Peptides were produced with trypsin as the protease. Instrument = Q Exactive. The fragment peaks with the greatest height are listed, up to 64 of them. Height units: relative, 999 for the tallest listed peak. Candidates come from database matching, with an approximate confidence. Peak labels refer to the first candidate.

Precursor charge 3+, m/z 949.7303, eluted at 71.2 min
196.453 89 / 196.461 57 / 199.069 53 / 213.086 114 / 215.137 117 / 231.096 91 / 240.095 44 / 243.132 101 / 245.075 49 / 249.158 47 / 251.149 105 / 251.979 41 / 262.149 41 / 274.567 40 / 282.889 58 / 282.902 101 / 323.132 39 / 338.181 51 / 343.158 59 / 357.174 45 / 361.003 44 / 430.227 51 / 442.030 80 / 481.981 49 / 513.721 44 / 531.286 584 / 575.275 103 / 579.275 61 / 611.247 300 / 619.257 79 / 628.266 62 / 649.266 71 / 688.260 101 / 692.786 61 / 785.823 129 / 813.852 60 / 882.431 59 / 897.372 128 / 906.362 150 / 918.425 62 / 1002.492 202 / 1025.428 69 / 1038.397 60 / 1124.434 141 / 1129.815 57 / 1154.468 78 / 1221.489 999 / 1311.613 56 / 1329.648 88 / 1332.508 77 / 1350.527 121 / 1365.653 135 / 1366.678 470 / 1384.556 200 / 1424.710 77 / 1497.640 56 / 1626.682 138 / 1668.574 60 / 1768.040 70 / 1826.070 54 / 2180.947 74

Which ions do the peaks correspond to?
649.27: y5; 906.36: y7 +EQ; 1124.43: y9 +SM; 1221.49: y10 +P; 611.25: y10(2+); 1350.53: y11 +E; 251.15: b2 +LH; 338.18: b3 +S; 897.37: b8; 1025.43: b9 +Q; 1154.47: b10 +E; 628.27: b11(2+) +T; 1384.56: b12 +E; 692.79: b12(2+); 1497.64: b13 +L; 1626.68: b14 +E; 813.85: b14(2+); 1332.51: y11-18; 619.26: b11-18(2+); 213.09: internal-ET-18; 215.14: internal-EL-28; 231.10: internal-ET; 243.13: internal-EL; 245.08: internal-DE; 688.26: internal-PSMDEQ

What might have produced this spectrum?
LHSPSMDEQETELEPSMEQDEEEK
Certainty: very high

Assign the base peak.
m/z 1221.489 is labelled y10, which refers to the last 10 residues (PSMEQDEEEK), charge 1+.